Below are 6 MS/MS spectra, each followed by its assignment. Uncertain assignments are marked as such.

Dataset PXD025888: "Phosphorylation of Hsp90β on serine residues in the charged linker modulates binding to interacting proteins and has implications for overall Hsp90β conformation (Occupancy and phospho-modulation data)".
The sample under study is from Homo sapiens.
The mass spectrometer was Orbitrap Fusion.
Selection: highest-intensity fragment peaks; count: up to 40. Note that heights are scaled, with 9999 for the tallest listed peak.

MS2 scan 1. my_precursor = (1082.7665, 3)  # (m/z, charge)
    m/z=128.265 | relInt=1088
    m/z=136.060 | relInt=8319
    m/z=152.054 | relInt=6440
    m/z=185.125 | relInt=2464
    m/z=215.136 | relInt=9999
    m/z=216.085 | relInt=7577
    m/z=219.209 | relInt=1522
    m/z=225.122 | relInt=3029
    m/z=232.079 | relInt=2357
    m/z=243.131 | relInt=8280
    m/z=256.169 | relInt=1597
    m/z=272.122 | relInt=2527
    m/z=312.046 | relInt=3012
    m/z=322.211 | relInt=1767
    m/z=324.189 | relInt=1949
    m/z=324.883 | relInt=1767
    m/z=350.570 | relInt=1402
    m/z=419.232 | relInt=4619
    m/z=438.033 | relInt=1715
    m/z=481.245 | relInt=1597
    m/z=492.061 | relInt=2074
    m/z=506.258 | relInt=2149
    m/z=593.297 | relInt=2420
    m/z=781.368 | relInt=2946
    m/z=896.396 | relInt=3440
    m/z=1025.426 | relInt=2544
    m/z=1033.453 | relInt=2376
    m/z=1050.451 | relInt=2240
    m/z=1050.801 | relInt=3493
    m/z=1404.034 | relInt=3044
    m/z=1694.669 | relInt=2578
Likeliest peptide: no peptide assigned
Measured neutral mass: 3245.278 Da

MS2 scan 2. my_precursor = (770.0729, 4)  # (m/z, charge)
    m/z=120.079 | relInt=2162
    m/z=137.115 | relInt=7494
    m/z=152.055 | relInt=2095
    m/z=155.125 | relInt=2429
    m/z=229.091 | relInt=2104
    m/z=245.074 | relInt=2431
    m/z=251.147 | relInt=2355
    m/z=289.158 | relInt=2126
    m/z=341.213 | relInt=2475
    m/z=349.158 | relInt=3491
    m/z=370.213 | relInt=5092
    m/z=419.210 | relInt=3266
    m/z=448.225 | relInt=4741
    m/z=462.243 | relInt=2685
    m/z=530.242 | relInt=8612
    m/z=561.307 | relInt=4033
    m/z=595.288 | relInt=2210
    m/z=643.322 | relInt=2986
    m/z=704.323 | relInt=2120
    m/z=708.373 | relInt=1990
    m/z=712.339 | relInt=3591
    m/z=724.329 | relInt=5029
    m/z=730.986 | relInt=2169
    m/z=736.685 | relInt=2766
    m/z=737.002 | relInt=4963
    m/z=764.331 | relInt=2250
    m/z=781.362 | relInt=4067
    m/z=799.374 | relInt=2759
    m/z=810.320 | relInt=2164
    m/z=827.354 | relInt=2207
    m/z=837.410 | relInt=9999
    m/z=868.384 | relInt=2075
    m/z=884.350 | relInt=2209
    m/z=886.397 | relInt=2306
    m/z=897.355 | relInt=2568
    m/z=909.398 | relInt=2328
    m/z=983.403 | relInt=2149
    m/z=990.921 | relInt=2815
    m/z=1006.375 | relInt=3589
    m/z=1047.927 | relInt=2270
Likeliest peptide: unknown
Measured neutral mass: 3076.262 Da

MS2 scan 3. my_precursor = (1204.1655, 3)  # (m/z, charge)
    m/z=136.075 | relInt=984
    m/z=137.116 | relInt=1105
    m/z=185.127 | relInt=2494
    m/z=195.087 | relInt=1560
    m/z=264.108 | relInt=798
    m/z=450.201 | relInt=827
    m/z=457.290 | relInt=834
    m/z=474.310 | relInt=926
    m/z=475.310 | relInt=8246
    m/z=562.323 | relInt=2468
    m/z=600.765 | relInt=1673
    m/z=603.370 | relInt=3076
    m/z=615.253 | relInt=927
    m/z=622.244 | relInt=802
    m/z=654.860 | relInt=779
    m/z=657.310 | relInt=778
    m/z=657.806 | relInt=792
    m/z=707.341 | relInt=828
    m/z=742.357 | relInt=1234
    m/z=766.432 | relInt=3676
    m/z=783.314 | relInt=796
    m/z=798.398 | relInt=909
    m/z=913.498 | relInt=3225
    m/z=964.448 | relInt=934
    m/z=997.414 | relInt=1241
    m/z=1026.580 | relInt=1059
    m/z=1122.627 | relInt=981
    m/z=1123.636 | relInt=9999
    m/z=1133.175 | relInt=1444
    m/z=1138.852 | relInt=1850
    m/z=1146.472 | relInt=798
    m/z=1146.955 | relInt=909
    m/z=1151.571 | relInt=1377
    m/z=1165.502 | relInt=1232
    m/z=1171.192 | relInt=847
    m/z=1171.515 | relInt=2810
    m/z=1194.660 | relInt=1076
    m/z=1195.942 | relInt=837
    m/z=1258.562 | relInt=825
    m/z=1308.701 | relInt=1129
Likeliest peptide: HGS(+79.97)S(+79.97)R(+10.01)SVVDMDLDDTDDGDDNAPLFYQPGK(+8.01)R(+10.01)
Assignment confidence: low, 40%
Alternative assignments: HGS(+79.97)SR(+10.01)S(+79.97)VVDMDLDDTDDGDDNAPLFYQPGK(+8.01)R(+10.01), very low, 35%; HGSS(+79.97)R(+10.01)S(+79.97)VVDMDLDDTDDGDDNAPLFYQPGK(+8.01)R(+10.01), very low, 25%
The doubt is over which residue is modified.
Protein: E3 ubiquitin-protein ligase UBR5 (UBR5, O95071)
Measured neutral mass: 3609.475 Da
Peak assignments (best match):
mz,ion
185.127,y1 +R(+10.01)
475.310,y4 +PGK(+8.01)
603.370,y5 +Q
766.432,y6 +Y
913.498,y7 +F
1026.580,y8 +L
1123.636,y9 +P
562.323,y9(2+)
1194.660,y10 +A
1308.701,y11 +N
654.860,y11(2+)
798.398,y14(2+) +GDD
1258.562,y22(2+)
195.087,b2 +HG
264.108,b3-98
783.314,b7-98
997.414,b9-98
622.244,b11-98(2+)
1171.515,precursor-98(3+)
136.075,imm. Y

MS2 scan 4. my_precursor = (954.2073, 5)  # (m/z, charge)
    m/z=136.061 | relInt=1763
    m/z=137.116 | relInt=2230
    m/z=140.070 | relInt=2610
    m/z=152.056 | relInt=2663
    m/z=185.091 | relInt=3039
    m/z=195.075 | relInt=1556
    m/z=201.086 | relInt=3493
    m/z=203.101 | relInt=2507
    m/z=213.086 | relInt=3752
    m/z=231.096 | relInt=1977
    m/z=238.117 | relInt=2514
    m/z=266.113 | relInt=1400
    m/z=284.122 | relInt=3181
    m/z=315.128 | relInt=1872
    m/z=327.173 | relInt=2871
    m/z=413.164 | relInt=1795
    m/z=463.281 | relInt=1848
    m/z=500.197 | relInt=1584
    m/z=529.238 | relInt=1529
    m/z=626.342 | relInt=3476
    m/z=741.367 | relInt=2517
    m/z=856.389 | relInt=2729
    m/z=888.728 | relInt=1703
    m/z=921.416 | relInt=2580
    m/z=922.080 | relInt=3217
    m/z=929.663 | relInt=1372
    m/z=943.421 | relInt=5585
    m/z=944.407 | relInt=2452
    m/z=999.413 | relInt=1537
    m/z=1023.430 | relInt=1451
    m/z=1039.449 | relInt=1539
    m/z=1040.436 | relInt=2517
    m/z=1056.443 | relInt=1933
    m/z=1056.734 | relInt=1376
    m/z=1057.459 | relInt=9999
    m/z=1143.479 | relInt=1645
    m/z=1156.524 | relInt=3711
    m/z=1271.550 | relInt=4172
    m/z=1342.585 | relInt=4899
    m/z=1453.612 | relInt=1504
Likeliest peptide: none found
Measured neutral mass: 4766.000 Da

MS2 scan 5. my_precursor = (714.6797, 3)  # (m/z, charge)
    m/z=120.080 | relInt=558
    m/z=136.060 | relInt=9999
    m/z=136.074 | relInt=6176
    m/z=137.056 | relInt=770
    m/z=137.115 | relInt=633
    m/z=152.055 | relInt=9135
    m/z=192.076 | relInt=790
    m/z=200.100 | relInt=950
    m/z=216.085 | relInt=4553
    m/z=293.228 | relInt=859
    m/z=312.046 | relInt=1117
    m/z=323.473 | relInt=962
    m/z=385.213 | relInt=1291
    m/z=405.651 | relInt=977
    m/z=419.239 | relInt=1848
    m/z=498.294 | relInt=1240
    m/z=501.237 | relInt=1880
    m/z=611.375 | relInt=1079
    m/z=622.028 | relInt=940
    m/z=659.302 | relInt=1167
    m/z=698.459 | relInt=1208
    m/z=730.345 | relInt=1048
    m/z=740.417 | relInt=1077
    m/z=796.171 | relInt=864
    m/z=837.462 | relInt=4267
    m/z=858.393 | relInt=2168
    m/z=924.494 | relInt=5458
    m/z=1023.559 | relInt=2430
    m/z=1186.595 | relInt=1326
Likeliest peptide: ANS(+79.97)FVGTAQYVSPELLTEK(+8.01)
Assignment confidence: fairly high, 95%
Chemical formula: C86[13C]6H145N20[15N]2O34P
Intensity explained: 52%
Backbone bonds with an ion: 8 of 18
Measured neutral mass: 2141.017 Da
Peak assignments:
mz,ion
385.213,y3 +TEK(+8.01)
498.294,y4 +L
611.375,y5 +L
740.417,y6 +E
837.462,y7 +P
419.239,y7(2+)
924.494,y8 +S
1023.559,y9 +V
1186.595,y10 +Y
137.115,y1-18
501.237,b5-98
659.302,b7-98
730.345,b8-98
858.393,b9-98
200.100,int(AQ)
120.080,imm. F
136.074,imm. Y

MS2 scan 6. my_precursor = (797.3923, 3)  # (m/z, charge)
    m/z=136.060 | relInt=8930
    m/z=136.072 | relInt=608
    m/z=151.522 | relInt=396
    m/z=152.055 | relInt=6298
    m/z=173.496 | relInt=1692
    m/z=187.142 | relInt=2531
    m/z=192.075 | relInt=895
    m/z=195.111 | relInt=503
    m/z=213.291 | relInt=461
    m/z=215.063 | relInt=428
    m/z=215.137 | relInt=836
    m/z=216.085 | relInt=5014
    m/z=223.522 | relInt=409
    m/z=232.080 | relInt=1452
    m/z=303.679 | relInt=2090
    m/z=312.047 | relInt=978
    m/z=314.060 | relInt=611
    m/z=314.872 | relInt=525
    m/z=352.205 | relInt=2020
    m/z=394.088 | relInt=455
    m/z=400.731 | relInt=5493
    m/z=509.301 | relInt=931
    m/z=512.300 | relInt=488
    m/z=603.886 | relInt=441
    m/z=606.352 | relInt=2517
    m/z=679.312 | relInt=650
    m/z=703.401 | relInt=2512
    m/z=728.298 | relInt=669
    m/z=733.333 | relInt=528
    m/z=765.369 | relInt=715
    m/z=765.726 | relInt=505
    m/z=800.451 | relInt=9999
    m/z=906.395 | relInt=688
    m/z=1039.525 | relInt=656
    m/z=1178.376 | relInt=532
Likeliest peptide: no peptide assigned
Measured neutral mass: 2389.155 Da